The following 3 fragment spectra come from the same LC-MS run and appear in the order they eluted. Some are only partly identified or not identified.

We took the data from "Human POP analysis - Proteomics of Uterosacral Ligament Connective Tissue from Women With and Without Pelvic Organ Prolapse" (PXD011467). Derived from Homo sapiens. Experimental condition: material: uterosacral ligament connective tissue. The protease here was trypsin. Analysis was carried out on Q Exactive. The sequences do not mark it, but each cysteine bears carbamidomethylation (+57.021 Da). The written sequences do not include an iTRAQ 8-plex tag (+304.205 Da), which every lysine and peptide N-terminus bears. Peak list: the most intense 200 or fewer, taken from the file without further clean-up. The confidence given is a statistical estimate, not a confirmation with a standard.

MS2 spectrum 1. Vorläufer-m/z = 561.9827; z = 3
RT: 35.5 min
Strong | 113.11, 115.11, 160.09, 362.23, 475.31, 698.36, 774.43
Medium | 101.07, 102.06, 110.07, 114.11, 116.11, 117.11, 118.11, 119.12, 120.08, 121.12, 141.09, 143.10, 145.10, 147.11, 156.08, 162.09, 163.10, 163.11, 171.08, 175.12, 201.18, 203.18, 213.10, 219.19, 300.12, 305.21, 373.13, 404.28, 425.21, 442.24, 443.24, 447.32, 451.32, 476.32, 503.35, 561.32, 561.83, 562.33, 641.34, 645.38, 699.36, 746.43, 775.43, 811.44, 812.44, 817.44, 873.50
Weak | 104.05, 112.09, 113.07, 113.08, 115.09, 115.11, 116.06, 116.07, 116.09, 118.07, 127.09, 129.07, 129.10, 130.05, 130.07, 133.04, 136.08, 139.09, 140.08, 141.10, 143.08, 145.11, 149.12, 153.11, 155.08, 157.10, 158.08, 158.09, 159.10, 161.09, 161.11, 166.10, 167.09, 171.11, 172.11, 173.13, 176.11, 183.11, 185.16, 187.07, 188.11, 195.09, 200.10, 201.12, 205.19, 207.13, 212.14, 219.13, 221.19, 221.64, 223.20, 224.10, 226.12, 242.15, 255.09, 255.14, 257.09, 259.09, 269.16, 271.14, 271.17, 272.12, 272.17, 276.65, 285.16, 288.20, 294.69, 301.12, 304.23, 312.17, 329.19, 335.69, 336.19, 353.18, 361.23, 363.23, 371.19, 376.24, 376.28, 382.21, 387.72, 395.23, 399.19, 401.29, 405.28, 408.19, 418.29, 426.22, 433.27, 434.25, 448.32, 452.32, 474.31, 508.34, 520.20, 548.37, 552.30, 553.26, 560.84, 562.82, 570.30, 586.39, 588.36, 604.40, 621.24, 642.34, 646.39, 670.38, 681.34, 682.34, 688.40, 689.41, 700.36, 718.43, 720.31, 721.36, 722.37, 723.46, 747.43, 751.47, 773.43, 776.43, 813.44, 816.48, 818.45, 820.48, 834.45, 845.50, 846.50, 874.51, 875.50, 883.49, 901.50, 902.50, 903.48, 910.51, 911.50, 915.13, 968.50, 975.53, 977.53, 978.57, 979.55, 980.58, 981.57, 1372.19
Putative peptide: GLP(+15.99)GEVLGAQP(+15.99)GPR
Estimated probability: 0.75
Other contenders: none
Fragment annotation:
imm(Q) 101.07
imm(E) 102.06
imm(R-NH3) 112.09
reporter ion 113.11
reporter ion 114.11
reporter ion 115.11
reporter ion 115.11
reporter ion 116.11
reporter ion 117.11
reporter ion 118.11
reporter ion 119.12
reporter ion 121.12
internal GP-CO 127.09
internal GA 129.07
internal P(+15.99)G-CO 143.08
internal GP 155.08
y1-NH3 158.09
internal P(+15.99)G 171.08
internal LG 171.11
internal AQ-CO 172.11
y1 175.12
internal GE 187.07
internal AQ 200.10
internal LGA 242.15
y2-NH3 255.14
y2 272.17
internal P(+15.99)GE 300.12
internal P(+15.99)GE 13C 301.12
tag ion 305.21
y3-NH3 312.17
y3 329.19
b1 362.23
b1 13C 363.23
internal P(+15.99)GEV 399.19
y4-NH3 425.21
y4-NH3 13C 426.22
y4 442.24
y4 13C 443.24
a2 447.32
a2 13C 448.32
b2 475.31
b2 13C 476.32
y5-NH3 553.26
y5 570.30
b3 588.36
y6 641.34
y6 13C 642.34
b4 645.38
b4 13C 646.39
y7-NH3 681.34
y7-NH3 13C 682.34
y7 698.36
y7 13C 699.36
y7 13C2 700.36
a5 746.43
b5 774.43
b5 13C 775.43
b5 13C2 776.43
y8 811.44
y8 13C 812.44
a6 845.50
a6 13C 846.50
b6 873.50
b6 13C 874.51
y9 910.51

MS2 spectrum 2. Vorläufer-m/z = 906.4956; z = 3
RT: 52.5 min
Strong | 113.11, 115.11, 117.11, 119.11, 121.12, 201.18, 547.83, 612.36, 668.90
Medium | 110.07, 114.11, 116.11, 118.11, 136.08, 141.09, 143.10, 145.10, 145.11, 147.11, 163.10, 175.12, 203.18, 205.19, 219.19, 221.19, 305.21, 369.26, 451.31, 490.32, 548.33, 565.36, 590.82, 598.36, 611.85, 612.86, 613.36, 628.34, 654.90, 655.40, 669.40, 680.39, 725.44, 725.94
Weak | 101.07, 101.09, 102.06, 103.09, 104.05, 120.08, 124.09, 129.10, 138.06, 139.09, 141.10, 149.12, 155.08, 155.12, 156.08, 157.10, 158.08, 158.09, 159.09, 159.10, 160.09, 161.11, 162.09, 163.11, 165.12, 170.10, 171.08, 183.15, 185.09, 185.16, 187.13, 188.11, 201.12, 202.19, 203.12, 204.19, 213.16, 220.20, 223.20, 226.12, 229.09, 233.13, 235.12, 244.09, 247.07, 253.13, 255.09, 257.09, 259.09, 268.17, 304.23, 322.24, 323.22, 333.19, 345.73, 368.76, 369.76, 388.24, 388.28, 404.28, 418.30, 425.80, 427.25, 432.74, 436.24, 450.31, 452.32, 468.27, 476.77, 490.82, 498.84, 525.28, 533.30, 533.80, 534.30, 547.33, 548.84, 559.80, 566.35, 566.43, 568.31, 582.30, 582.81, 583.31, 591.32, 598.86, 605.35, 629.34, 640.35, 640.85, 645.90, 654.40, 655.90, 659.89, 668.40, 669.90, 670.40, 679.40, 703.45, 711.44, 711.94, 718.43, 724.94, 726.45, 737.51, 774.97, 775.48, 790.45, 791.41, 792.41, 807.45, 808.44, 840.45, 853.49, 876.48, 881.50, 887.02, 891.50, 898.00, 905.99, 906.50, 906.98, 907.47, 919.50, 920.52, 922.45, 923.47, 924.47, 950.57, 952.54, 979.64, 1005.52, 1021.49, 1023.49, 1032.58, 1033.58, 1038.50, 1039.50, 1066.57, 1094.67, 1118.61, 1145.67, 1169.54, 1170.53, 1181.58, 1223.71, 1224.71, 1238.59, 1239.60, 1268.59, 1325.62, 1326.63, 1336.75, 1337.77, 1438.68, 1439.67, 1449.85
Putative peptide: KLEDEILVMDDQN(+0.98)NK
Estimated probability: 0.90
Other contenders: KLEDEILVMDDQNN(+0.98)K, 0.10
The peaks do not settle the modification site.
Fragment annotation under the best match:
imm(Q) 101.07
imm(E) 102.06
imm(M) 104.05
reporter ion 113.11
reporter ion 114.11
reporter ion 115.11
reporter ion 116.11
reporter ion 117.11
reporter ion 118.11
reporter ion 119.11
reporter ion 121.12
internal LV-CO 185.16
internal LV 213.16
internal DQ 244.09
internal MD 247.07
b1++ 369.26
b1++ 13C 369.76
b2++ 425.80
y1 451.31
y1 13C 452.32
b3++ 490.32
b3++ 13C 490.82
b4++ 547.83
b4++ 13C 548.33
b4++ 13C2 548.84
y2 565.36
b5++ 612.36
b5++ 13C 612.86
b5++ 13C2 613.36
b6-H2O++ 659.89
b6++ 668.90
b6++ 13C 669.40
b6++ 13C2 669.90
y3 680.39
b7++ 725.44
b7++ 13C 725.94
b7++ 13C2 726.45
b1 737.51
b8++ 774.97
b8++ 13C 775.48
y4-NH3 791.41
y4 808.44
b10++ 898.00
y5 923.47
y5 13C 924.47
b3 979.64
y6-NH3 1021.49
y6 1038.50
y6 13C 1039.50
b4 1094.67
y7 1169.54
b5 1223.71
b5 13C 1224.71
y8 1268.59
b7 1449.85

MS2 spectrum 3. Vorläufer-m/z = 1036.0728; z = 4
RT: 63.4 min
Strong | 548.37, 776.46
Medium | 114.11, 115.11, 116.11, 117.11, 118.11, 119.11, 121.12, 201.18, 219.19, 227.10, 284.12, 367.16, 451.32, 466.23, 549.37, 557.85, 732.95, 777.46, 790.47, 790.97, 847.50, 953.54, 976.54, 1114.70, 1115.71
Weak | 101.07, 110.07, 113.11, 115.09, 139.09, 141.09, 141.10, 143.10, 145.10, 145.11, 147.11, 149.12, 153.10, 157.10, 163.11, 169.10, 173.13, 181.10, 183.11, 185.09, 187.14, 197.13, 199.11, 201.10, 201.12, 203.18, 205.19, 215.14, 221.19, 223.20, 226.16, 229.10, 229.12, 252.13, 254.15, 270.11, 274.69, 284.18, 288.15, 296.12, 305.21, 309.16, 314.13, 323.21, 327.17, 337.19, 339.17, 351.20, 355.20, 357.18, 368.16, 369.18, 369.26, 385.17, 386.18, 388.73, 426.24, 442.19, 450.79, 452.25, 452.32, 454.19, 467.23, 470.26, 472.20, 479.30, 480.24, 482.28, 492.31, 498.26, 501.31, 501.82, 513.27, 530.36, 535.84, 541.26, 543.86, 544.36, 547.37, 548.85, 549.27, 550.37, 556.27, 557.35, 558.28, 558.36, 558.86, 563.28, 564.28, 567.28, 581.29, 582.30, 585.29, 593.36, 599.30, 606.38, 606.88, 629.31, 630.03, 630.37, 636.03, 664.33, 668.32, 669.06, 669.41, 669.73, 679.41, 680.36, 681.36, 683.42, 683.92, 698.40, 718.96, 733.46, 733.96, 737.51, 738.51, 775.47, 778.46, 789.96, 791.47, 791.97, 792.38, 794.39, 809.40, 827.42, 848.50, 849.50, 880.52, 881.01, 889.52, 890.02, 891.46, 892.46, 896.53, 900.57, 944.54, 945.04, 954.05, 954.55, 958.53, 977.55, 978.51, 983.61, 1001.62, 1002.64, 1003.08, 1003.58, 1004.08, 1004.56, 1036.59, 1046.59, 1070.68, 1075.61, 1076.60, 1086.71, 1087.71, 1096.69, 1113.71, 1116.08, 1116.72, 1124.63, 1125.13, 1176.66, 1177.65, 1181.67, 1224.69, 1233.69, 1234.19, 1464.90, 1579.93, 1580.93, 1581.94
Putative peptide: KYTLPPGVDPTQVSSSLSPEGTLTVEAPMPK with an M+2 precursor
Estimated probability: 0.99
Other contenders: none
Fragment annotation:
imm(Q) 101.07
reporter ion 113.11
reporter ion 114.11
reporter ion 115.11
reporter ion 116.11
reporter ion 117.11
reporter ion 118.11
reporter ion 119.11
reporter ion 121.12
internal AP-CO 141.10
internal GV 157.10
internal AP 169.10
internal SL-CO 173.13
internal PT-H2O 181.10
internal SL-H2O 183.11
internal SP 185.09
internal TL-CO 187.14
internal TL-H2O 197.13
internal PT 199.11
internal PM-CO 201.10
internal SL 201.12
internal TL 215.14
internal PE 227.10
internal PM 229.10
internal VE 229.12
internal PPG 252.13
internal PGV 254.15
y2++ 274.69
internal PEG 284.12
internal SSL 288.15
internal DPT-H2O 296.12
tag ion 305.21
internal PTQ-H2O 309.16
internal DPT 314.13
internal PTQ 327.17
internal PPGV 351.20
internal PGVD 369.18
b1++ 369.26
internal PEGT 385.17
internal PEGT 13C 386.18
y4++ 388.73
internal DPTQ 442.19
b2++ 450.79
y1 451.32
y1 13C 452.32
internal PPGVD 466.23
internal PPGVD 13C 467.23
b3-H2O++ 492.31
internal PEGTL 498.26
b3++ 501.31
b3++ 13C 501.82
internal PTQVS 513.27
y2-H2O 530.36
y2 548.37
b4-H2O++ 548.85
y2 13C 549.37
y2 13C2 550.37
b4++ 557.85
b4++ 13C 558.36
b4++ 13C2 558.86
internal PPGVDP 563.28
internal PPGVDP 13C 564.28
internal PGVDPT 567.28
internal PEGTLT 599.30
b5++ 606.38
b5++ 13C 606.88
y3 679.41
b7++ 683.42
b7++ 13C 683.92
b8++ 732.95
b8++ 13C 733.46
b8++ 13C2 733.96
b1 737.51
b1 13C 738.51
y4 776.46
y4 13C 777.46
y4 13C2 778.46
b9++ 790.47
b9++ 13C 790.97
b9++ 13C2 791.47
b9++ 13C3 791.97
y5 847.50
y5 13C 848.50
y5 13C2 849.50
b11-H2O++ 880.52
b11-H2O++ 13C 881.01
b11++ 889.52
b11++ 13C 890.02
b2 900.57
b12-H2O++ 944.54
b12-H2O++ 13C 945.04
b12++ 953.54
b12++ 13C 954.05
b12++ 13C2 954.55
y6-H2O 958.53
y6 976.54
y6 13C 977.55
b3-H2O 983.61
b3 1001.62
b13++ 1003.08
b13++ 13C 1003.58
b13++ 13C2 1004.08
b14++ 1046.59
y7 1075.61
y7 13C 1076.60
a4 1086.71
a4 13C 1087.71
b4-H2O 1096.69
b4 1114.70
b4 13C 1115.71
b4 13C2 1116.72
b16-H2O++ 1124.63
b16-H2O++ 13C 1125.13
y8 1176.66
y8 13C 1177.65
b18-H2O++ 1224.69
b18++ 1233.69
b18++ 13C 1234.19
b8 1464.90
b9 1579.93
b9 13C 1580.93
b9 13C2 1581.94